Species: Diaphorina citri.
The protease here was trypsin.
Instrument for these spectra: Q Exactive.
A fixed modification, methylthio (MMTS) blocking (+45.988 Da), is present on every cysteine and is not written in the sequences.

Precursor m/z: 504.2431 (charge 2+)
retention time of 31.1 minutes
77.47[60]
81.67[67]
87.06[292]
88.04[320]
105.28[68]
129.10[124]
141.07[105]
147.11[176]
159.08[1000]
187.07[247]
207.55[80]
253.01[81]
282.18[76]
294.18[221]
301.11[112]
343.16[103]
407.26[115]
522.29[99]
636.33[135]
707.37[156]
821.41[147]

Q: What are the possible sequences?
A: DANANDLFK - secure, 99%

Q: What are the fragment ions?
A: a2 at 159.08 | a1 at 88.04 | imm. N at 87.06 | b2 at 187.07 | y2 at 294.18 | y1 at 147.11 | y6 at 707.37 | y7 at 821.41 | y5 at 636.33 | y1-H2O at 129.10 | y3 at 407.26 | b3 at 301.11 | int NDL at 343.16 | y4 at 522.29

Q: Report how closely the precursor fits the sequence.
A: Error in ppm: -0.3 (calculated m/z 504.2433).

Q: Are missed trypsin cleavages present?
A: None were missed.

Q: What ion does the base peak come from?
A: That's a2 at m/z 159.08, in other words the first 2 residues (DA), charge 1+, minus CO.